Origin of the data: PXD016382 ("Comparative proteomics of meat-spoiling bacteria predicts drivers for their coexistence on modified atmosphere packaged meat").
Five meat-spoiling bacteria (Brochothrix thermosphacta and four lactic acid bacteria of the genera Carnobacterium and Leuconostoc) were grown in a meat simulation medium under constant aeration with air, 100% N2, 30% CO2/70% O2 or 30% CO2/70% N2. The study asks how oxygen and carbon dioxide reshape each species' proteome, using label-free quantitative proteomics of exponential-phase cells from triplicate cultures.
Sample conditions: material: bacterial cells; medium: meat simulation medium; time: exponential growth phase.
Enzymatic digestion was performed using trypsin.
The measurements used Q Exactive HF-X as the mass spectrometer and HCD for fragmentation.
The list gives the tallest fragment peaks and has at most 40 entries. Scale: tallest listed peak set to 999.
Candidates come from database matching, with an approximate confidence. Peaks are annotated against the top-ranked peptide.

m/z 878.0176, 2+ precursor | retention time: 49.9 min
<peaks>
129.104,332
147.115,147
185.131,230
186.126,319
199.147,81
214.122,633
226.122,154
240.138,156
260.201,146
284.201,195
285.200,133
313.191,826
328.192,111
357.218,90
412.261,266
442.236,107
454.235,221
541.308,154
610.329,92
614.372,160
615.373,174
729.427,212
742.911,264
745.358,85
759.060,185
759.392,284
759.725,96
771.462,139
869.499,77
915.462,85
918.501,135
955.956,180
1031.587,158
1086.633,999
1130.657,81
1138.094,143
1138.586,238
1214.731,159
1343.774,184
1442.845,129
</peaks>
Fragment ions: {"147.12": "y1+ +K", "260.20": "y2+ +L", "729.43": "y7+", "1086.63": "y10+ +PIF", "1214.73": "y11+ +K", "1343.77": "y12+ +E", "1442.85": "y13+ +V", "771.46": "y14++ +V", "214.12": "b2+ +NV", "313.19": "b3+ +V", "412.26": "b4+ +V", "541.31": "b5+ +E", "129.10": "y1-H2O+", "186.13": "a2+", "869.50": "parent-NH3++", "199.15": "int VV", "328.19": "int VVE", "357.22": "int VEK"}
Putative peptide: NVVVEKPIFPTAAELK, 99%
PTMs: none
Mass error: +13.0 ppm
Share of listed intensity explained: 58%
From protein: Gfo/Idh/MocA family oxidoreductase (BTBSAS_160018, A0A1D2KBP8)
Position in protein: 91-106
Organism: Brochothrix thermosphacta
Order not shown by the fragments: N1-V2, P7-F9, P10-E14